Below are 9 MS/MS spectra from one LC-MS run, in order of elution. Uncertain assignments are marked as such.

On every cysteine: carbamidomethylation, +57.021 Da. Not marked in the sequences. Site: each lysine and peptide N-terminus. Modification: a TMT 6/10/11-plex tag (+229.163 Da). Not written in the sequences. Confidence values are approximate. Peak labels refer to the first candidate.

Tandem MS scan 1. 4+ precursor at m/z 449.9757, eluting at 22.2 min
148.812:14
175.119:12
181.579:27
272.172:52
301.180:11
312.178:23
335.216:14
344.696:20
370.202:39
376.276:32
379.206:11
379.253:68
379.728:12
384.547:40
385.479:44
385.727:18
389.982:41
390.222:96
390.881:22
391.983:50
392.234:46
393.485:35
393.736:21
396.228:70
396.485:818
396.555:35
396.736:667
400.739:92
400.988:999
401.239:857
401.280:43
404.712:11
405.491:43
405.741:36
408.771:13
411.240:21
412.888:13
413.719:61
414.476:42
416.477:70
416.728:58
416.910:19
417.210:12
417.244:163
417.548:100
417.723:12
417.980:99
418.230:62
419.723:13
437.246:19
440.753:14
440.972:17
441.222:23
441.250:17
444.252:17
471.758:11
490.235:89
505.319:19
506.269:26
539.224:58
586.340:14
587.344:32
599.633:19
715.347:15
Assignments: y1 +R at 175.119, y5^2 at 301.180, y6^2 +S at 344.696, b4^2 at 471.758, y7-H3PO4^2 at 379.206, b3-H3PO4^2 at 379.253, b3-NH3^2 at 419.723, b5-H3PO4^2 at 506.269, precursor^3 at 599.633
Possible identities:
#1 KTS[Phospho]SS[Phospho]SRQAAR, probability 0.40
#2 KT[Phospho]SSS[Phospho]SRQAAR, probability 0.25
#3 KTSS[Phospho]S[Phospho]SRQAAR, probability 0.10
#4 KTS[Phospho]SSS[Phospho]RQAAR, probability 0.05

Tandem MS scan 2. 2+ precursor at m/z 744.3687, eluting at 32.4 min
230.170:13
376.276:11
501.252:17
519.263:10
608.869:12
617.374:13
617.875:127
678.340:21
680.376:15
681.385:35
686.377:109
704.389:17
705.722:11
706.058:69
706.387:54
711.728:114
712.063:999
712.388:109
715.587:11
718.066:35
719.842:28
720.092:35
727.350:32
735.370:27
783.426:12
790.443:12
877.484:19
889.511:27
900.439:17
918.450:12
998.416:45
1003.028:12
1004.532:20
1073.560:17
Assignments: y1 +K at 376.276, y4 +HYN at 790.443, y5 +V at 889.511, y6 +D at 1004.532, b6 at 998.416, y7-H3PO4 at 1073.560, b3-H3PO4 at 501.252, b6-H3PO4 at 900.439, precursor-H2O^2 at 735.370, cleaved tag at 230.170
Possible identities:
#1 SS[Phospho]DVHYNK, probability 0.45
#2 S[Phospho]SDVHYNK, probability 0.45
Source protein: Uncharacterized protein PF3D7_1225600 (PF3D7_1225600, Q8I5G1)

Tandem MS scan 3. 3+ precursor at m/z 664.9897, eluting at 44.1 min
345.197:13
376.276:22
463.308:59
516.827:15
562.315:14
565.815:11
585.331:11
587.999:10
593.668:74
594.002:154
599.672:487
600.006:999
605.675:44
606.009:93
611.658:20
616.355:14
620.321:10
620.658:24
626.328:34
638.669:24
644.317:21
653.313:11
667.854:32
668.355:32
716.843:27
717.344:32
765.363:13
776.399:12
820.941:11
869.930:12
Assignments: y1 +K at 376.276, y2 +S at 463.308, y3 +T[Phospho] at 644.317, y5^2 +KE at 565.815, b1 +D at 345.197, y5-H3PO4^2 at 516.827, b5-H3PO4 at 765.363, b8-H3PO4^2 at 716.843, b8-H3PO4^2+i at 717.344
Possible identities:
#1 DTS[Phospho]YSKET[Phospho]SK, probability 0.35
#2 DTSYS[Phospho]KET[Phospho]SK, probability 0.25
#3 DT[Phospho]SYSKET[Phospho]SK, probability 0.25
Source protein: Probable cytosolic iron-sulfur protein assembly protein CIAO1 homolog (PF3D7_1209400, Q8I5V5)

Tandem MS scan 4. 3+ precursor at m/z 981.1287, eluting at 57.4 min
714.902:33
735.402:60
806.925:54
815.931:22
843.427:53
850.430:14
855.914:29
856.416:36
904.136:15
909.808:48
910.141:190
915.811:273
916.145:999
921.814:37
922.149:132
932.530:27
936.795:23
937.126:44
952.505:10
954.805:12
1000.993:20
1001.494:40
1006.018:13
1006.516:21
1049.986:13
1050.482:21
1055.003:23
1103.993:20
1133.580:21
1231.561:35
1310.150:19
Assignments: y4 at 735.402, y5 +D at 850.430, y8 +S[Phospho]TI at 1231.561, y13^2 at 1049.986, b5 at 843.427, b8^2 +KVE at 714.902, b10^2 +S[Phospho]D at 855.914, b14^2 at 1103.993, y8-H3PO4 at 1133.580, y13-H3PO4^2 at 1000.993, b10-H3PO4^2 at 806.925, b14-H3PO4^2 at 1055.003, b10^2+i at 856.416, y13-H3PO4^2+i at 1001.494, y13^2+i at 1050.482
Possible identities:
#1 NNRNDKVES[Phospho]DS[Phospho]TIDNMNK, probability 0.55
#2 NNRNDKVES[Phospho]DST[Phospho]IDNMNK, probability 0.30

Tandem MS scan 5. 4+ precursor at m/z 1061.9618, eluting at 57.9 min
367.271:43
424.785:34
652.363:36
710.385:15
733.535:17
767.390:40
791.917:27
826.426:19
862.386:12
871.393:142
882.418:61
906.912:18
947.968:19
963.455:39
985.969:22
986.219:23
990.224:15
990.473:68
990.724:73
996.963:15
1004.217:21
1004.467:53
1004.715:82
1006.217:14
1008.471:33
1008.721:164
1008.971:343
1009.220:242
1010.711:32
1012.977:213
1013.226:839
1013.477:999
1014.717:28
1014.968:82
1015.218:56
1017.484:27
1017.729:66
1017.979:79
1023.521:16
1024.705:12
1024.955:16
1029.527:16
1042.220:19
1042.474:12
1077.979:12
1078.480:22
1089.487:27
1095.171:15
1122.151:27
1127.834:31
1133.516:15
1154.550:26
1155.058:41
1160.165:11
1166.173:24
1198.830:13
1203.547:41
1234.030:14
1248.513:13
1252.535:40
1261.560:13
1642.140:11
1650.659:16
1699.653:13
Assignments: y2 +KK at 733.535, y2^2 at 367.271, y3^2 +D at 424.785, y8^2 at 710.385, y9^2 +Y at 791.917, y12^2 +NES[Phospho] at 996.963, y16^2 at 1252.535, y24^3 at 1160.165, b4 at 652.363, b5 +D at 767.390, b6 +D at 882.418, b13^2 at 871.393, b14^2 +A at 906.912, b15^2 +I at 963.455, b19^2 at 1248.513, y10-H3PO4^2 at 826.426, y12-H3PO4^2 at 947.968, y16-H3PO4^2 at 1203.547, b13-H2O^2 at 862.386, b17-H3PO4^2 at 1077.979, b17-H3PO4^2+i at 1078.480
Possible identities:
#1 HIGDDDNVCRTNDAICS[Phospho]NES[Phospho]YNNNNDDKK, probability 0.90
Bond coverage: 12 of 28
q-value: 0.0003
Source protein: Tripartite motif protein, putative (PF3D7_1307900, Q8IEN6)

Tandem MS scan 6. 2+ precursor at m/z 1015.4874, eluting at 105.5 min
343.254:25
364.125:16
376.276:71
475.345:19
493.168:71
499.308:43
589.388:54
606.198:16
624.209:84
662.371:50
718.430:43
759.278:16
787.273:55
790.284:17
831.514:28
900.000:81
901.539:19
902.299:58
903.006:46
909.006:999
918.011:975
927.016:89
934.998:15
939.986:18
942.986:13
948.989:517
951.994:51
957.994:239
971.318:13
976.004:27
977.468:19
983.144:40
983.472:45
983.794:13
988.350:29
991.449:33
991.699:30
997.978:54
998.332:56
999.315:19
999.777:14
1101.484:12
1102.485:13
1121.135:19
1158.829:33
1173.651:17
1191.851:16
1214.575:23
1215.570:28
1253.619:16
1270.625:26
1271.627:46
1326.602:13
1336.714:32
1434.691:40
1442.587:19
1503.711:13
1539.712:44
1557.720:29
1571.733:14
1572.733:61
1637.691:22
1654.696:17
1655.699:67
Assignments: y1 +K at 376.276, y2 +V at 475.345, y3 +N at 589.388, y4 +E at 718.430, y5 +I at 831.514, y9 at 1270.625, b1 +L at 343.254, b12 at 1654.696, b3-H3PO4 at 499.308, b4-H3PO4 at 662.371, b8-H3PO4 at 1101.484, b9-H3PO4 at 1214.575, b8-H3PO4+i at 1102.485, b9-H3PO4+i at 1215.570
Possible identities:
#1 LSS[Phospho]YGTNS[Phospho]IENVK, probability 0.35
#2 LS[Phospho]SYGTNS[Phospho]IENVK, probability 0.25
#3 LSS[Phospho]YGT[Phospho]NSIENVK, probability 0.20
#4 LS[Phospho]SYGT[Phospho]NSIENVK, probability 0.10
Source protein: Uncharacterized protein (PF3D7_1312800, Q8IEJ4)

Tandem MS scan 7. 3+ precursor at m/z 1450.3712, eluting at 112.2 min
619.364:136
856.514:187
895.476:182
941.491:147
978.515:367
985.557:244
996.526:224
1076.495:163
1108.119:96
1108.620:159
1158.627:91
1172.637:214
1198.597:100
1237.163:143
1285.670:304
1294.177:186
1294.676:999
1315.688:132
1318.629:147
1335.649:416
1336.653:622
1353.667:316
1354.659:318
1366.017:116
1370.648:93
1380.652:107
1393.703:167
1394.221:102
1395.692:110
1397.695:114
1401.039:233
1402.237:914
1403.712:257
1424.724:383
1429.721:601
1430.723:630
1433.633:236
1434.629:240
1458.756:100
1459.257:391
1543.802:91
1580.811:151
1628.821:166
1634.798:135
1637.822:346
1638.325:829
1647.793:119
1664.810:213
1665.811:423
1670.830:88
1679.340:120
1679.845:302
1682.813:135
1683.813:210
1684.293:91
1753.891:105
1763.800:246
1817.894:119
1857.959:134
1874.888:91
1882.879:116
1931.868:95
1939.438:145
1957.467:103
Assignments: y3 +NEK at 619.364, y5 +FE at 895.476, y6 +T[Phospho] at 1076.495, y9 +NQD at 1433.633, b5 at 856.514, b6 +E at 985.557, b10 at 1429.721, b18^2 at 1294.177, b21^2 +TID at 1458.756, y6-H3PO4 at 978.515, y9-H3PO4 at 1335.649, y12-H3PO4 at 1664.810, b18-NH3^2 at 1285.670, b24-NH3^2 at 1628.821, y9-H3PO4+i at 1336.653, b10+i at 1430.723, y9+i at 1434.629, y12-H3PO4+i at 1665.811
Possible identities:
#1 VREIEESQNDITNVKEEDTIDNQDT[Phospho]FENEK, probability 0.90
Bond coverage: 8 of 29
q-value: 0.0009
Source protein: Translation initiation factor eIF2B subunit epsilon (PF3D7_1213900, A0A144A0U7)

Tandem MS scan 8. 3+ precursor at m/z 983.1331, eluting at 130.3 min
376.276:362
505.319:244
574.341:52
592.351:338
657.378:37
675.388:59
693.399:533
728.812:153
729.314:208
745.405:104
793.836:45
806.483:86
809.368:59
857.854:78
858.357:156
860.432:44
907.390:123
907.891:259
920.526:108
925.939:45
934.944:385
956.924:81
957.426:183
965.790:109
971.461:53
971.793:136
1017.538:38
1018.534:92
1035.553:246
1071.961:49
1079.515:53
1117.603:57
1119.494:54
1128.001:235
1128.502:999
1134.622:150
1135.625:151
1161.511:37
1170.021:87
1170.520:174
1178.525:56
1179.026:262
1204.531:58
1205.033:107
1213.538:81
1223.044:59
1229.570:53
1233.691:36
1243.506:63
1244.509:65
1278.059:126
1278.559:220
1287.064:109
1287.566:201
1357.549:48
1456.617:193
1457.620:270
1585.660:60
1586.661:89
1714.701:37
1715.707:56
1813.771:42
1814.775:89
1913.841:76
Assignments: y1 +K at 376.276, y2 +E at 505.319, y3 +S at 592.351, y4 +T at 693.399, y5 +L at 806.483, y6 +N at 920.526, y7 +D at 1035.553, y8 +V at 1134.622, y9 +V at 1233.691, b5 at 745.405, b6 +D at 860.432, b9 +S[Phospho]SE at 1243.506, b10 +N at 1357.549, b11 +V at 1456.617, b12 +E at 1585.660, b13 +E at 1714.701, b14 +V at 1813.771, y3-H2O at 574.341, y4-H2O at 675.388, y7-H2O at 1017.538, y7-NH3 at 1018.534, y8-NH3 at 1117.603, y8+i at 1135.625, b9+i at 1244.509, b11+i at 1457.620, b12+i at 1586.661, b13+i at 1715.707, b14+i at 1814.775
Possible identities:
#1 NSNTVDS[Phospho]SENVEEVVDNLTSEK, probability 0.70
#2 NSNTVDSS[Phospho]ENVEEVVDNLTSEK, probability 0.30
Source protein: KS1 protein (PF3D7_1441100, Q8IL59)

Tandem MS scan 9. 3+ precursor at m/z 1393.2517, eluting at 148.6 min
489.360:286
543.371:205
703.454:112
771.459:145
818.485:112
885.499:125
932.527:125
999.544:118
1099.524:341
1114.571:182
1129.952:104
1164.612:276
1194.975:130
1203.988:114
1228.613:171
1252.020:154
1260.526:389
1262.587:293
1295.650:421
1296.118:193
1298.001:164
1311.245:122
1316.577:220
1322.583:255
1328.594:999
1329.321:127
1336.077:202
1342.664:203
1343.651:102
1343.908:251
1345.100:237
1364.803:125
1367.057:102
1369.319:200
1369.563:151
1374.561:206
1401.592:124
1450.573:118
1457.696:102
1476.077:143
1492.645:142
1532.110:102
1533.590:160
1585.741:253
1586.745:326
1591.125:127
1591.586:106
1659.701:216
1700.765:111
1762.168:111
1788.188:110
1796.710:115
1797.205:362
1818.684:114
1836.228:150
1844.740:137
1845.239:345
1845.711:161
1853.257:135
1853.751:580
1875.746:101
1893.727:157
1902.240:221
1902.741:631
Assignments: y2 +IK at 489.360, y4 +DV at 703.454, y5 +D at 818.485, y6 +N at 932.527, y7 +S[Phospho] at 1099.524, y8 +Y at 1262.587, y11 +S[Phospho]VM at 1659.701, b3 +SII at 543.371, b5 +NN at 771.459, b6 +N at 885.499, b7 +N at 999.544, b8 +D at 1114.571, b9 +N at 1228.613, b10 +N at 1342.664, b12 +NE at 1585.741, b13 +D at 1700.765, y8-H3PO4 at 1164.612, y9-H3PO4 at 1295.650, y21-H3PO4^2 at 1369.563, b12+i at 1586.745
Possible identities:
#1 SIINNNNDNNNEDDDDNDMLS[Phospho]VMYS[Phospho]NDDVIK, probability 0.99
Bond coverage: 16 of 30
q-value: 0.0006
Source protein: Protein PFC0760c (PFC0760c, O77384)

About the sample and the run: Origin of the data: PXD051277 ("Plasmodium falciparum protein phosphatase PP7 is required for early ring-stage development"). Biological source: Plasmodium falciparum 3D7. Experimental condition: strain: 3D7 DiCre PP7-HA:loxP; material: schizonts (saponin-lysed parasite pellet); medium: RPMI 1640 with Albumax II in human erythrocytes; extract: SMOAC phosphopeptide enrichment, basic reversed-phase fractionation; tmt channels: vehicle (DMSO) vs rapamycin-induced PP7 disruption, 5 each; fraction: fraction 4. Digestion enzyme: trypsin. MS2 spectra: CID, acquired on Orbitrap Eclipse.